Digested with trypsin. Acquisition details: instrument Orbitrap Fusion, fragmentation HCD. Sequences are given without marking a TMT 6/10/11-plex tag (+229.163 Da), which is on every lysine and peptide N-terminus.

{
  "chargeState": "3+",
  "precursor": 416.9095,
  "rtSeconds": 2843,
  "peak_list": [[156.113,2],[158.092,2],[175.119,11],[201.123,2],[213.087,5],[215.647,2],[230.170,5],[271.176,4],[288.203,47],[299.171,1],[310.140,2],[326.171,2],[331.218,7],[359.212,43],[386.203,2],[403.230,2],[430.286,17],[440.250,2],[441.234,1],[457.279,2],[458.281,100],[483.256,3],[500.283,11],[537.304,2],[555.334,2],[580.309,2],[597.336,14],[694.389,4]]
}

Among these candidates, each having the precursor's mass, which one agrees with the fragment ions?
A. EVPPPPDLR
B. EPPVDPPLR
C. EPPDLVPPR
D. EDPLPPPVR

A; EVPPPPDLR. Matches (b and y ions) = 10 for A, 5 for B, 2 for C and 2 for D.

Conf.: 99%
What each peak is: y1 (175.12), y2 (288.20), y3 (403.23), y4 (500.28), y5 (597.34), y5^2 (299.17), y6 (694.39), b1 (359.21), b2 (458.28), b3 (555.33), y1-17 (158.09), y2-17 (271.18), y3-17 (386.20), y4-17 (483.26), y5-17 (580.31), a1 (331.22), a2 (430.29), internal PD (213.09), internal PPD (310.14), internal PDL (326.17), intact tag (230.17)